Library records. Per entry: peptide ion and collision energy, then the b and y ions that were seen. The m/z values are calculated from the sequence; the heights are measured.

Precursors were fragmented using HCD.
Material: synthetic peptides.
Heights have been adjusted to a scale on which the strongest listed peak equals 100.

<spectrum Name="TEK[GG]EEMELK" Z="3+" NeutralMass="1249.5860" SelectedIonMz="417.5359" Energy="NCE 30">
<mz_values>147.11 231.10 237.12 260.20 260.64 301.64 389.24 473.24 510.76 520.28 602.28 649.32 731.32 778.37</mz_values>
<intensity_values>76 45 7 100 4 4 37 21 14 76 4 52 5 53</intensity_values>
<label>"y1" "b2" "b3²⁺" "y2" "y4²⁺" "b4²⁺" "y3" "b3" "y7²⁺" "y4" "b4" "y5" "b5" "y6"</label>
</spectrum>

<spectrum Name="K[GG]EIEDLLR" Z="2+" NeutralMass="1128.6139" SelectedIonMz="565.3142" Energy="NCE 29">
<mz_values>175.12 288.20 372.19 401.29 485.27 516.31 614.31 645.36 729.34 758.44 842.43 887.48 955.51</mz_values>
<intensity_values>16 6 23 20 17 19 3 45 5 100 3 32 3</intensity_values>
<label>"y1" "y2" "b2" "y3" "b3" "y4" "b4" "y5" "b5" "y6" "b6" "y7" "b7"</label>
</spectrum>

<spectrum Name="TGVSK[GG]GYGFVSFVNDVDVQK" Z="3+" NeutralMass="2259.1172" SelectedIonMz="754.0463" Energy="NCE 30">
<mz_values>147.11 159.08 258.14 275.17 345.18 374.24 458.74 489.27 506.25 532.27 555.78 587.31 588.34 599.30 644.34 703.36 807.40 817.41 864.42 916.47 993.48 1011.49 1063.54 1110.56 1150.57 1197.59 1249.64 1344.66</mz_values>
<intensity_values>15 9 19 15 6 12 3 22 4 3 5 10 23 5 4 29 12 100 11 60 10 38 24 12 53 8 5 7</intensity_values>
<label>"y1" "b2" "b3" "y2" "b4" "y3" "y8²⁺" "y4" "b9²⁺" "y9²⁺" "b10²⁺" "b5" "y5" "b11²⁺" "b6" "y6" "b7" "y7" "b8" "y8" "b18²⁺" "b9" "y9" "b10" "y10" "b11" "y11" "b12"</label>
</spectrum>

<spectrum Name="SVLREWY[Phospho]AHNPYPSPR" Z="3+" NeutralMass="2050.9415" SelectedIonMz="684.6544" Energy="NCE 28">
<mz_values>175.12 358.69 415.71 456.26 484.24 507.73 585.34 611.77 619.32 641.27 668.80 716.37 771.41 798.84 830.42 890.90 933.43 967.47 1014.44 1085.48 1222.54 1336.58</mz_values>
<intensity_values>2 2 3 24 6 2 3 32 5 2 100 96 4 8 26 2 3 2 4 18 5 3</intensity_values>
<label>"y1" "y6²⁺" "y7²⁺" "y4" "y8²⁺" "b7²⁺" "b5" "b9²⁺" "y5" "y10²⁺" "b10²⁺" "y6" "b6" "y12²⁺" "y7" "b14²⁺" "y14²⁺" "y8" "b7" "b8" "b9" "b10"</label>
</spectrum>

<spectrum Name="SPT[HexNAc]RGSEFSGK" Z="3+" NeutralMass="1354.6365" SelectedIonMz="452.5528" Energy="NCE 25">
<mz_values>147.11 185.09 204.13 291.17 434.22 438.23 586.28 634.81 711.33</mz_values>
<intensity_values>59 18 100 90 7 79 8 8 19</intensity_values>
<label>"y1" "b2" "y2" "y3" "y8²⁺" "y4" "y9²⁺" "y10²⁺" "y7"</label>
</spectrum>

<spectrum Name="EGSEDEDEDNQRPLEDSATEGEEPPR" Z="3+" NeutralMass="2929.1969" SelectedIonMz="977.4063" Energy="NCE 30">
<mz_values>175.12 187.07 272.17 274.10 369.22 403.15 498.27 518.17 627.31 647.22 684.33 702.76 762.24 763.85 813.37 841.90 905.93 914.42 962.95 985.46 1006.31 1020.47 1072.49 1084.99 1142.50 1187.52 1207.02 1264.54 1316.56 1329.06 1330.02 1372.57 1401.08 1404.51 1526.70</mz_values>
<intensity_values>8 12 8 17 100 12 28 9 12 4 81 4 8 23 42 53 25 74 64 21 3 64 38 70 96 31 54 75 19 20 15 8 3 10 16</intensity_values>
<label>"y1" "b2" "y2" "b3" "y3" "b4" "y4" "b5" "y5" "b6" "y6" "b12²⁺" "b7" "y14²⁺" "y7" "y15²⁺" "y16²⁺" "y8" "y17²⁺" "y9" "b9" "y18²⁺" "y10" "y19²⁺" "y20²⁺" "y11" "y21²⁺" "y22²⁺" "y12" "y23²⁺" "b24²⁺" "y24²⁺" "y25²⁺" "b12" "y14"</label>
</spectrum>

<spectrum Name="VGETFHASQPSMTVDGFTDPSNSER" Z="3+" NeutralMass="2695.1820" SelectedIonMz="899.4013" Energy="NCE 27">
<mz_values>157.10 175.12 286.14 304.16 345.16 387.19 391.19 479.22 505.24 526.74 527.75 571.27 592.27 636.79 662.29 671.31 687.31 689.32 712.82 736.85 742.35 794.36 804.35 822.87 829.38 870.38 896.40 905.40 946.93 957.44 1052.46 1054.50 1109.49 1141.53 1224.51 1272.57 1323.58 1373.62 1424.63 1472.68 1555.67 1587.71 1644.73</mz_values>
<intensity_values>3 5 1 2 7 1 5 2 3 2 2 10 3 5 2 7 14 100 1 4 7 6 32 8 7 7 3 52 3 52 18 3 35 7 55 8 10 7 9 2 3 4 2</intensity_values>
<label>"b2" "y1" "b3" "y2" "y6²⁺" "b4" "y3" "b9²⁺" "y4" "y9²⁺" "b10²⁺" "b11²⁺" "y5" "b12²⁺" "y12²⁺" "b6" "b13²⁺" "y6" "y13²⁺" "b14²⁺" "b7" "b15²⁺" "y7" "b16²⁺" "b8" "y16²⁺" "b17²⁺" "y8" "b18²⁺" "b9" "y9" "b10" "y10" "b11" "y11" "b12" "y12" "b13" "y13" "b14" "y14" "b15" "b16"</label>
</spectrum>

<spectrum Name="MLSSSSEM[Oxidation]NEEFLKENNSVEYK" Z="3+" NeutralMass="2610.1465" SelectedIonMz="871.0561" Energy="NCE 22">
<mz_values>147.11 245.13 310.18 332.16 439.22 506.23 555.77 685.85 750.37 814.89 853.41 871.92 945.43 982.45 1009.95 1053.47 1096.99 1110.54 1140.50 1184.02 1240.56</mz_values>
<intensity_values>1 26 4 6 1 1 1 2 2 1 5 11 5 3 8 19 20 1 19 100 11</intensity_values>
<label>"y1" "b2" "y2" "b3" "y3" "b5" "y9²⁺" "y11²⁺" "y12²⁺" "y13²⁺" "y7" "y14²⁺" "y15²⁺" "y8" "y16²⁺" "y17²⁺" "y18²⁺" "y9" "y19²⁺" "y20²⁺" "y21²⁺"</label>
</spectrum>

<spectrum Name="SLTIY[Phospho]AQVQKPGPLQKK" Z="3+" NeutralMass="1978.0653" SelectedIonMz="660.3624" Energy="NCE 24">
<mz_values>147.11 201.12 302.17 384.24 448.29 512.32 561.85 625.88 658.28 661.40 767.48 782.92 839.46 889.98</mz_values>
<intensity_values>2 18 7 1 1 1 2 2 1 6 6 35 29 100</intensity_values>
<label>"y1" "b2" "b3" "y7²⁺" "y8²⁺" "y9²⁺" "y10²⁺" "y11²⁺" "b5" "y12²⁺" "y7" "y13²⁺" "y14²⁺" "y15²⁺"</label>
</spectrum>